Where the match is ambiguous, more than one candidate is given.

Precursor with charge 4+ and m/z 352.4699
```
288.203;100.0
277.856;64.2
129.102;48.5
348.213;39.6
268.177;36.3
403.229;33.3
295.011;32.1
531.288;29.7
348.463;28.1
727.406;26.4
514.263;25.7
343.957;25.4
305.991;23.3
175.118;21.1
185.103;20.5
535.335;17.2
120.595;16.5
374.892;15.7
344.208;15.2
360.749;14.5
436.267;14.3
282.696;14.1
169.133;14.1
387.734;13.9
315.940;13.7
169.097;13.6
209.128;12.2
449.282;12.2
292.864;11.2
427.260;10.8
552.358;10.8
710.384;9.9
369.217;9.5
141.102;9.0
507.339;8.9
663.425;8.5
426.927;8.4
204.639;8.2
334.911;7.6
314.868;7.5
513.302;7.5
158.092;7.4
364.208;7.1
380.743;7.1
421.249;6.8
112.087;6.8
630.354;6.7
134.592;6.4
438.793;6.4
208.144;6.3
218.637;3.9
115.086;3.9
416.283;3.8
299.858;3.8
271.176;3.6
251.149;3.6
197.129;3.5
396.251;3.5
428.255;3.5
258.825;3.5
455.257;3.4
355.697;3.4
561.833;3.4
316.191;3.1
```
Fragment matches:
175.118 y1+ +R
288.203 y2+ +L
403.229 y3+ +D
531.288 y4+ +Q
630.354 y5+ +V
727.406 y6+ +P
364.208 y6++
428.255 y7++ +K
513.302 y9++ +AV
561.833 y10++ +P
374.892 y10+++
426.927 y11+++ +R
552.358 b5+
438.793 b8++ +KPV
292.864 b8+++
158.092 y1-NH3+
271.176 y2-NH3+
514.263 y4-NH3+
710.384 y6-NH3+
355.697 y6-NH3++
268.177 b2-NH3+
134.592 b2-NH3++
436.267 b4-NH3+
218.637 b4-NH3++
535.335 b5-NH3+
663.425 b6-NH3+
380.743 b7-NH3++
348.213 p-NH3++++
141.102 int PA-CO
169.097 int PA
169.133 int PV-CO
197.129 int PV
112.087 imm(R-NH3)
348.463 p-NH3++++ isotope
427.260 y11+++ isotope
Top candidate: KRPAVKPVQDLR - 99%
Modifications: none
Species: Homo sapiens
Neutral mass: 1405.850 Da
Residues the ladder does not order: A4-V5

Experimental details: Source organism: Homo sapiens. Digest: trypsin. Fragmentation used: HCD.